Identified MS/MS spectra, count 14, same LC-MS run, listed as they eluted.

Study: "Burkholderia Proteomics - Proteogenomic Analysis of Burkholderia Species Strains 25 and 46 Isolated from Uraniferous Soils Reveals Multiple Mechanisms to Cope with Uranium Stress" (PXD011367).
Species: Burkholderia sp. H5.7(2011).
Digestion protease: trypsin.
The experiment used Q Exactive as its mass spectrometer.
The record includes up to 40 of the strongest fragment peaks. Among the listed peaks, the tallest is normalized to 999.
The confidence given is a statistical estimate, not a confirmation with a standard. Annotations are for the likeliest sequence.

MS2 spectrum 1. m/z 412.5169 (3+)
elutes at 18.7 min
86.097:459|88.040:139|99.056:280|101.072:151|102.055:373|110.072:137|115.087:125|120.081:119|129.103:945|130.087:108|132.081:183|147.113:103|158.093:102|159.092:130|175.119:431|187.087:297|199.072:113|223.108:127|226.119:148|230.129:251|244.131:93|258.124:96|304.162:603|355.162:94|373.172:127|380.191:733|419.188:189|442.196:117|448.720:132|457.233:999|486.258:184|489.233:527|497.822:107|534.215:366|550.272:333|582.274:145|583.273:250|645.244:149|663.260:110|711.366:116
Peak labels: 175.119 (y1+), 304.162 (y2+), 419.188 (y3+), 534.215 (y4+), 663.260 (y5+), 244.131 (b2+), 373.172 (b3+), 187.087 (b3++), 486.258 (b4+), 158.093 (y1-NH3+), 645.244 (y5-H2O+), 226.119 (b2-H2O+), 355.162 (b3-H2O+), 88.040 (a1+), 86.097 (imm. L/I), 102.055 (imm. E)
Matches: {"DKEISEDDER": 0.99}
Modifications: none; Molecular formula: C48H78N14O24; Calculated monoisotopic mass: 1234.5313 Da; Cleavages seen: 8 of 9; Order not fixed by the main ion series: D1-K2

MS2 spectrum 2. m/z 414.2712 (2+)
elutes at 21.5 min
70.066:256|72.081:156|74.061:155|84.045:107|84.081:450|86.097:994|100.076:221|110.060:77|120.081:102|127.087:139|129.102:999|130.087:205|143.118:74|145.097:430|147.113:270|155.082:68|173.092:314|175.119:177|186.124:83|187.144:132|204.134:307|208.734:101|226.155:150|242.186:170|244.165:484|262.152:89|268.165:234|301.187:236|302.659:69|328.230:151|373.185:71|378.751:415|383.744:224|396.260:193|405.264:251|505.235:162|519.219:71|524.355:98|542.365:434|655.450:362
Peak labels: 147.113 (y1+), 204.134 (y2+), 542.365 (y5+), 655.450 (y6+), 328.230 (y6++), 378.751 (y7++), 173.092 (b2+), 129.102 (y1-H2O+), 130.087 (y1-NH3+), 186.124 (y2-H2O+), 155.082 (b2-H2O+), 268.165 (b3-H2O+), 396.260 (b4-H2O+), 145.097 (a2+), 405.264 (precursor-H2O++), 226.155 (int(KP)), 242.186 (int(LK)), 70.066 (imm. P), 74.061 (imm. T), 84.081 (imm. K-NH3), 86.097 (imm. L/I)
Matches: {"ATLKPLGK": 0.99}
Modifications: none; Molecular formula: C38H70N10O10; Calculated monoisotopic mass: 826.5276 Da; Cleavages seen: 5 of 7; Order not fixed by the main ion series: K4-L6

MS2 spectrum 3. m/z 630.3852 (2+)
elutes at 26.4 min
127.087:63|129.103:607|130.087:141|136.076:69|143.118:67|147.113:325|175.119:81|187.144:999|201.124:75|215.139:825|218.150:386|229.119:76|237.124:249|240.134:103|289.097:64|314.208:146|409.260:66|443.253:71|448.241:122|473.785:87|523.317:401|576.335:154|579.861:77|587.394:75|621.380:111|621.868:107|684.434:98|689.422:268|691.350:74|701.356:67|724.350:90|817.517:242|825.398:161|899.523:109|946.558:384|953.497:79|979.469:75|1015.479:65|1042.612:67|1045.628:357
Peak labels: 147.113 (y1+), 218.150 (y2+), 448.241 (y4+), 576.335 (y5+), 689.422 (y6+), 817.517 (y7+), 409.260 (y7++), 946.558 (y8+), 473.785 (y8++), 1045.628 (y9+), 523.317 (y9++), 579.861 (y10++), 215.139 (b2+), 314.208 (b3+), 443.253 (b4+), 684.434 (b6+), 1042.612 (b9+), 129.103 (y1-H2O+), 130.087 (y1-NH3+), 201.124 (y2-NH3+), 187.144 (a2+), 621.380 (precursor-H2O++), 621.868 (precursor-NH3++), 229.119 (int(VE))
Matches: {"TLVEKLKTEAK": 0.99}
Modifications: none; Molecular formula: C56H102N14O18; Calculated monoisotopic mass: 1258.7497 Da; Cleavages seen: 9 of 10; Order not fixed by the main ion series: T8-E9

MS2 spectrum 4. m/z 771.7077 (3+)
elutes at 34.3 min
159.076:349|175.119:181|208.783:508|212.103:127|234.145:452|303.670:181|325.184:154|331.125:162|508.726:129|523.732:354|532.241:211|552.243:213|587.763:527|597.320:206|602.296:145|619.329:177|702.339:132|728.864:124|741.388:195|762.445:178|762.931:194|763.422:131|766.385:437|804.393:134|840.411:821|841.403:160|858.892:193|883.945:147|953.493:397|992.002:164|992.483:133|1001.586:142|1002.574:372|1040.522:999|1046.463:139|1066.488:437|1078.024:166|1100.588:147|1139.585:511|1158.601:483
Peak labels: 234.145 (y2+), 597.320 (y5+), 840.411 (y8+), 953.493 (y9+), 1040.522 (y10+), 1139.585 (y11+), 883.945 (y16++), 992.002 (y18++), 1078.024 (y20++), 159.076 (b2+), 331.125 (b4+), 1046.463 (b10+), 523.732 (b10++), 587.763 (b11++), 858.892 (b17++)
Matches: {"ASGDTDAKYHQVSLGADYSLSK": 0.90}
Modifications: none; Molecular formula: C99H153N27O37; Calculated monoisotopic mass: 2312.0921 Da; Cleavages seen: 10 of 21; Order not fixed by the main ion series: A1-S2, G3-D4, T5-D6, A7-H10, G15-D17, Y18-L20, S21-K22

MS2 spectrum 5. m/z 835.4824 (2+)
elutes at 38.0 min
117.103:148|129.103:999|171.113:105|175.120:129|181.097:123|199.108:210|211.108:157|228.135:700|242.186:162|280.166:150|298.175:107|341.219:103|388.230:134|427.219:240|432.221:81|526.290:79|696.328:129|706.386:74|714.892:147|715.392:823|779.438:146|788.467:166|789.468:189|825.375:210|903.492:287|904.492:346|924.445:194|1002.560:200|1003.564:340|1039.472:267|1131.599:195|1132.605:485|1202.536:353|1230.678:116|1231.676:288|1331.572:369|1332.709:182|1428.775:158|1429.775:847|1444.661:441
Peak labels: 175.120 (y1+), 388.230 (y4+), 788.467 (y8+), 903.492 (y9+), 1002.560 (y10+), 1131.599 (y11+), 1230.678 (y12+), 1428.775 (y14+), 714.892 (y14++), 242.186 (b2+), 706.386 (y14-NH3++)
Matches: {"LKPTVEVDSSLIGGVR": 0.99}
Modifications: none; Molecular formula: C73H128N20O24; Calculated monoisotopic mass: 1668.9410 Da; Cleavages seen: 8 of 15; Order not fixed by the main ion series: L1-K2, P3-T4, S9-I12, G13-V15
Probable second peptide in the scan: VQIEYDVETYGAER [z=2] - 228.135 (b2+), 341.219 (b3+), 432.221 (y4+), 696.328 (y6+), 825.375 (y7+), 924.445 (y8+), 1039.472 (y9+), 1202.536 (y10+), 1331.572 (y11+), 1444.661 (y12+)

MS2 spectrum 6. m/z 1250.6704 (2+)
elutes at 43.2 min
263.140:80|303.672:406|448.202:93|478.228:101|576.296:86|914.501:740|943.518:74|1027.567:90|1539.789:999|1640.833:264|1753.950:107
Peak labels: 448.202 (y4+), 576.296 (y5+), 914.501 (y8+), 1027.567 (y9+), 1539.789 (y15+), 1640.833 (y16+), 1753.950 (y17+), 263.140 (b2+), 478.228 (b4+), 943.518 (b9-H2O+)
Matches: {"VYSQVGLLTPGEASALPQIKGDEK": 0.90}
Modifications: none; Molecular formula: C111H182N28O37; Calculated monoisotopic mass: 2499.3221 Da; Cleavages seen: 9 of 23; From protein: Argininosuccinate synthase (argG, A0AAQ0JMH3); Order not fixed by the main ion series: V1-Y2, S3-Q4, V5-L7, P10-A15, P17-I19, G21-K24

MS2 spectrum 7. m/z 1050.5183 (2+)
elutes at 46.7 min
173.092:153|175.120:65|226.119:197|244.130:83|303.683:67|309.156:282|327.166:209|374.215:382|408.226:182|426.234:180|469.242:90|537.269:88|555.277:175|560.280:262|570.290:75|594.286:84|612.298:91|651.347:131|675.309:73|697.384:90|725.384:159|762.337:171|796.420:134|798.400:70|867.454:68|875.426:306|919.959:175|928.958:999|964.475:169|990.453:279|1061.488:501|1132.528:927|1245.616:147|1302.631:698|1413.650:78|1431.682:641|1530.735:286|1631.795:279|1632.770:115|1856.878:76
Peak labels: 175.120 (y1+), 374.215 (y4+), 560.280 (y6+), 675.309 (y7+), 762.337 (y8+), 875.426 (y9+), 990.453 (y10+), 1061.488 (y11+), 1132.528 (y12+), 226.119 (int(APG)), 327.166 (int(PGAT)), 426.234 (int(PGATV)), 555.277 (int(PGATVE))
Matches: {"SVAPGATVEGVAADLSDADGAAR": 0.85, "something else": 0.15}
Modifications: none; Molecular formula: C86H142N26O35; Calculated monoisotopic mass: 2099.0131 Da; Cleavages seen: 9 of 22; From protein: Oxidoreductase (BW685_20650, A0A1R1J8R4); Order not fixed by the main ion series: S1-V11, A18-D19, G20-A22

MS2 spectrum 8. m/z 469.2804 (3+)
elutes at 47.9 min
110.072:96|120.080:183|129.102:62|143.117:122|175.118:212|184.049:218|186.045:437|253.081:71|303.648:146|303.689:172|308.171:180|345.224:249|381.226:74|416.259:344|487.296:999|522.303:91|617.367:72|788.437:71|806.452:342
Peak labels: 175.118 (y1+), 345.224 (y3+), 416.259 (y4+), 487.296 (y5+), 308.171 (b3+), 522.303 (b5+), 806.452 (b8+), 617.367 (b6-H2O+), 788.437 (b8-H2O+), 143.117 (a2+), 110.072 (imm. H)
Matches: {"GIHLTINGIAAGLR": 0.99}
Modifications: none; Molecular formula: C62H108N20O17; Calculated monoisotopic mass: 1404.8201 Da; Cleavages seen: 7 of 13; Order not fixed by the main ion series: G1-H3, L4-T5, I6-G8, G12-L13

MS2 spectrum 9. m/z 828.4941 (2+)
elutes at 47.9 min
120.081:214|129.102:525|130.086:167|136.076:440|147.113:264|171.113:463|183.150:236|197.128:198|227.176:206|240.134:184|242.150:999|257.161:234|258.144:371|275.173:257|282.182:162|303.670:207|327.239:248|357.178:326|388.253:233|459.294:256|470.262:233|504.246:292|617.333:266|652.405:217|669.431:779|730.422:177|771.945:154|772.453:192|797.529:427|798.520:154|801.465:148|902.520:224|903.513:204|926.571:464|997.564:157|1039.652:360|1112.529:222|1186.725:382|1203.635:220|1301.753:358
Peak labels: 147.113 (y1+), 275.173 (y2+), 388.253 (y3+), 459.294 (y4+), 669.431 (y6+), 797.529 (y7+), 926.571 (y8+), 1039.652 (y9+), 1186.725 (y10+), 1301.753 (y11+), 771.945 (y14++), 171.113 (b2+), 242.150 (b3+), 470.262 (b5+), 617.333 (b6+), 730.422 (b7+), 129.102 (y1-H2O+), 130.086 (y1-NH3+), 257.161 (y2-H2O+), 258.144 (y2-NH3+), 652.405 (y6-NH3+), 282.182 (int(PIA)), 357.178 (int(GALD)), 120.081 (imm. F), 772.453 (y14++ isotope)
Matches: {"IGALDFLEKPIALQK": 0.99}
Modifications: none; Molecular formula: C78H130N18O21; Calculated monoisotopic mass: 1654.9658 Da; Cleavages seen: 13 of 14; Order not fixed by the main ion series: P10-I11

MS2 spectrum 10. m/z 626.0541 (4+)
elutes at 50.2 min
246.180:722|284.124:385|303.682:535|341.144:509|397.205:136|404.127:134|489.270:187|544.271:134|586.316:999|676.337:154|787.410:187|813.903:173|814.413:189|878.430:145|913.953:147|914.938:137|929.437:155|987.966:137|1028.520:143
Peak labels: 246.180 (y2+), 489.270 (y5+), 586.316 (y6+), 814.413 (y8+), 929.437 (y9+), 1028.520 (y10+), 813.903 (y15++), 878.430 (y16++), 913.953 (y17++), 284.124 (int(PAD)), 341.144 (int(PAGD)), 397.205 (int(PADL)), 544.271 (int(PADLF))
Matches: {"MPADLFAEFEGKHVDDLPAGDVK": 0.90}
Modifications: none; Molecular formula: C112H169N27O36S; Calculated monoisotopic mass: 2500.1944 Da; Cleavages seen: 9 of 22; Order not fixed by the main ion series: M1-F6, F9-H13, D16-L17, A19-D21, V22-K23

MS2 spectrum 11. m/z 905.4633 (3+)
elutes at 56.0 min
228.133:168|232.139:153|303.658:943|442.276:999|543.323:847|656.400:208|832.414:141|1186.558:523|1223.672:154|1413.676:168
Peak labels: 232.139 (y2+), 442.276 (y4+), 543.323 (y5+), 656.400 (y6+), 1186.558 (y11+), 1413.676 (y14+), 832.414 (b8+), 228.133 (int(LN))
Matches: {"AIADGYQLLNELGAVDDDNALTPLGR": 0.90}
Modifications: none; Molecular formula: C117H188N32O42; Calculated monoisotopic mass: 2713.3559 Da; Cleavages seen: 7 of 25; Order not fixed by the main ion series: A1-L8, L9-L12, G13-V15, D16-A20, P23-L24, G25-R26

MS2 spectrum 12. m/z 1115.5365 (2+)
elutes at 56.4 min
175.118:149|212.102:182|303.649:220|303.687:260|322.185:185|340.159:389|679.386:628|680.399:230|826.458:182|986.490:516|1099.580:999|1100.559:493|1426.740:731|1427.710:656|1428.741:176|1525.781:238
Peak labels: 175.118 (y1+), 322.185 (y2+), 679.386 (y5+), 826.458 (y6+), 986.490 (y7+), 1099.580 (y8+), 1426.740 (y11+), 1525.781 (y12+), 212.102 (int(PN)), 340.159 (int(PNQ))
Matches: {"SDYPNQVNNVLC[+57.0215]FPFIFR": 0.90}
Modifications: carbamidomethylation on C12; Molecular formula: C103H148N26O28S; Calculated monoisotopic mass: 2229.0677 Da; Cleavages seen: 8 of 17; Order not fixed by the main ion series: S1-Q6, N8-V10, P14-I16

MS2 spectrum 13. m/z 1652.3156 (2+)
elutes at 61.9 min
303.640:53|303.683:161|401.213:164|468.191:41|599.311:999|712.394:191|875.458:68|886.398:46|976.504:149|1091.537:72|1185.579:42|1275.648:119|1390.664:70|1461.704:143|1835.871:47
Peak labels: 401.213 (y3+), 712.394 (y6+), 875.458 (y7+), 976.504 (y8+), 1091.537 (y9+), 1275.648 (y11+), 1390.664 (y12+), 1461.704 (y13+), 1835.871 (y16+), 599.311 (b6+), 886.398 (b9+), 1185.579 (b12+)
Matches: {"LALEGDTGELGEVAIM[+15.9949]NLADALDTYIPTPER": 0.90}
Modifications: oxidation on M16; Molecular formula: C143H231N35O52S; Calculated monoisotopic mass: 3302.6228 Da; Cleavages seen: 12 of 30; Order not fixed by the main ion series: L1-D6, T7-E9, L10-E12, V13-I15, M16-L18, A21-L22, I26-T28, P29-R31

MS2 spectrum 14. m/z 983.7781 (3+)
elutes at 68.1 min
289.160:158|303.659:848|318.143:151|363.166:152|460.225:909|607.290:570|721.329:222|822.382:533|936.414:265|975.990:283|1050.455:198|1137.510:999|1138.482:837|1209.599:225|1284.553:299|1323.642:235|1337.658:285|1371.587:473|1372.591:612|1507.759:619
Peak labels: 289.160 (y2+), 460.225 (y4+), 607.290 (y5+), 721.329 (y6+), 822.382 (y7+), 936.414 (y8+), 1050.455 (y9+), 1137.510 (y10+), 1284.553 (y11+), 1371.587 (y12+), 318.143 (b3-H2O+), 363.166 (int(TNF)), 1372.591 (y12+ isotope)
Matches: {"FTSANYAGLQFGGTYSFSNNTNFGNNR": 0.90}
Modifications: none; Molecular formula: C130H181N37O43; Calculated monoisotopic mass: 2948.3114 Da; Cleavages seen: 10 of 26; Order not fixed by the main ion series: F1-Y15, G24-N25, N26-R27